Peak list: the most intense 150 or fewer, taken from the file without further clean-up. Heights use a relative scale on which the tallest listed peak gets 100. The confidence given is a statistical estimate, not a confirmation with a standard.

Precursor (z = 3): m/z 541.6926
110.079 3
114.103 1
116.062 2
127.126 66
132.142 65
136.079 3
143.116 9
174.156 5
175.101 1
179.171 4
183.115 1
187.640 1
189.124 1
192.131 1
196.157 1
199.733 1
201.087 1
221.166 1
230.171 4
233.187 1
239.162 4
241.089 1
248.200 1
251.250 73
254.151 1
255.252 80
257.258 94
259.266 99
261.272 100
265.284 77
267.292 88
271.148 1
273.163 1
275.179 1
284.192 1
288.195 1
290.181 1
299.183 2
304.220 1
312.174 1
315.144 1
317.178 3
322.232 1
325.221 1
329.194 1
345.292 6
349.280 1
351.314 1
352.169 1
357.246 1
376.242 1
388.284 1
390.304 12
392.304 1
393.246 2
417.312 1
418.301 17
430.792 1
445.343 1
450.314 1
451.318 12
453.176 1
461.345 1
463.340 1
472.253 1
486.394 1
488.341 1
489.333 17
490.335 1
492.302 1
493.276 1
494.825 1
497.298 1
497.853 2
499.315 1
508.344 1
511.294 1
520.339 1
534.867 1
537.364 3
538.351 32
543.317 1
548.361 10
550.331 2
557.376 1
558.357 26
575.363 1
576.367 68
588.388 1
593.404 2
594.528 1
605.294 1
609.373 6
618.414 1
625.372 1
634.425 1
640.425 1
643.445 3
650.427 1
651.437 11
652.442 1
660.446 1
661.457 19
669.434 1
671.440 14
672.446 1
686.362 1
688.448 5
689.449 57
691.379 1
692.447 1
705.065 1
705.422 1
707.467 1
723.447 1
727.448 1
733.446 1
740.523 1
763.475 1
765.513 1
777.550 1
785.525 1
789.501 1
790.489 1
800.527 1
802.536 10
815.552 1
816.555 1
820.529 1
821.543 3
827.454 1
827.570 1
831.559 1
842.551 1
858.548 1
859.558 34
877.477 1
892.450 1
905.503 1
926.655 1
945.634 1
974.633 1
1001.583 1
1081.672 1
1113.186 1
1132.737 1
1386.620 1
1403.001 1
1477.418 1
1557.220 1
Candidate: [TMTpro]-IASLLGLLSK[TMTpro] (confident, 99%)
Modifications: a TMTpro tag on the N-terminus and a TMTpro tag on K10 | Share of listed intensity explained: 38% | Bonds covered: 9 of 9 | Measured neutral mass: 1622.056 Da
Peak annotations: b3 576.367 | tag reporter 127.126 | tag reporter 132.142 | b4 689.449 | b6 859.558 | y2 538.351 | b3-H2O 558.357 | a4 661.457 | b1 418.301 | b2 489.333 | b4-H2O 671.440 | a1 390.304 | y1 451.318 | y3 651.437 | b5 802.536 | y5 821.543 | a6 831.559 | b4-H2O isotope 672.446 | a2 461.345 | y2-H2O 520.339 | b2 isotope 490.335 | y3 isotope 652.442

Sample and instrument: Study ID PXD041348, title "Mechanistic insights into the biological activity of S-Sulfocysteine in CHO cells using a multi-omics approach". The sample is from Cricetulus griseus. Sample details: run type: fraction series; strain: CHO-K1 GS; material: cells; extract: tryptic peptides, high pH reversed-phase fraction; fraction: fraction 4. Proteolysis was carried out with trypsin. Instrument used: timsTOF Pro.